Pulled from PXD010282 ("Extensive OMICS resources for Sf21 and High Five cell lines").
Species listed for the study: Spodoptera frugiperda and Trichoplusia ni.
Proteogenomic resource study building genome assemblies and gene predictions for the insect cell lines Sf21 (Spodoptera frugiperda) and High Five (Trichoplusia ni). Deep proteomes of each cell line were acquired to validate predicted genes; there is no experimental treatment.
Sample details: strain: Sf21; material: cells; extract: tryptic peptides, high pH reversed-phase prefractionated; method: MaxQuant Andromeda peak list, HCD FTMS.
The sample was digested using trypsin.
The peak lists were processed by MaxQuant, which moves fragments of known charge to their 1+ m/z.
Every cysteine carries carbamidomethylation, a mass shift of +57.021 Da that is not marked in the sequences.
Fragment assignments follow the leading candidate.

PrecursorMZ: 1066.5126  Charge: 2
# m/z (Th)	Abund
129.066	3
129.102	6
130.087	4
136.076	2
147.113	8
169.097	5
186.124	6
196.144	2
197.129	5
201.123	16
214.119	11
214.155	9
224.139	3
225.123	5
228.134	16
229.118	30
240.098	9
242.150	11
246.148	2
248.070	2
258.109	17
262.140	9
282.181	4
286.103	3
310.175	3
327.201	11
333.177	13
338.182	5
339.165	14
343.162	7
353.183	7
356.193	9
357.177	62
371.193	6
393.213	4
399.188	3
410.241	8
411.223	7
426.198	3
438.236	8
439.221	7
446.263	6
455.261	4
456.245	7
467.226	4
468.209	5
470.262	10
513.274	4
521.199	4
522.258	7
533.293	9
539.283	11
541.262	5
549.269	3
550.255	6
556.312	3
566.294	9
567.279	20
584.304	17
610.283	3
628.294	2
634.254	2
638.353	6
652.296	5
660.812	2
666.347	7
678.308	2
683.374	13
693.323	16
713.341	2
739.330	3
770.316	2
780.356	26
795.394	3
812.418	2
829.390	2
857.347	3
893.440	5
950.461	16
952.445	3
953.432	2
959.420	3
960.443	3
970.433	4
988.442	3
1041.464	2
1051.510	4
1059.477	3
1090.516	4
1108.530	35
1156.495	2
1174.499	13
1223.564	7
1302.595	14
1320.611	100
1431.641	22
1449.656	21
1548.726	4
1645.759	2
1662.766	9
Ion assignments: {"1320.611": "y13", "357.177": "b3", "1108.530": "y11", "229.118": "b2", "780.356": "y7", "1431.641": "y14-H2O", "1449.656": "y14", "567.279": "b5-NH3", "584.304": "b5", "258.109": "EQ internal", "201.123": "a2", "950.461": "y9", "693.323": "y6", "228.134": "LN internal", "339.165": "b3-H2O", "1302.595": "y13-H2O", "683.374": "b6", "333.177": "y3", "327.201": "LNV internal", "242.150": "QL internal", "214.119": "NV internal", "470.262": "b4", "1662.766": "y16", "356.193": "QLN internal", "240.098": "EQ-H2O internal", "262.140": "y2", "566.294": "b5-H2O", "533.293": "y5", "214.155": "QL-CO internal", "147.113": "y1", "343.162": "NVE internal", "1223.564": "y12", "456.245": "LNVE internal", "353.183": "EQL-H2O internal", "666.347": "b6-NH3", "186.124": "NV-CO internal", "446.263": "y4", "129.102": "y1-H2O", "371.193": "EQL internal", "652.296": "y13-NH3(2+)", "893.440": "y8", "541.262": "PDGTGL internal", "1090.516": "y11-H2O", "130.087": "y1-NH3", "1548.726": "y15", "455.261": "QLNV internal", "1051.510": "y10", "795.394": "b7-NH3", "556.312": "a5", "248.070": "SC internal", "812.418": "b7", "660.812": "y13(2+)"}
Assignment: VEQLNVEPDGTGLSCSLADK
ID confidence: 99%
Mods: only the fixed ones; Theoretical neutral mass: 2131.0103 Da; Precursor error: +0.2 ppm; Protein match: Peroxiredoxin-5 (LOC118264970, A0A2H1VLR7); Residues: 165-184; Taxon: Spodoptera frugiperda; Neutral mass: 2131.011 Da; Order not shown by the fragments: V1-E2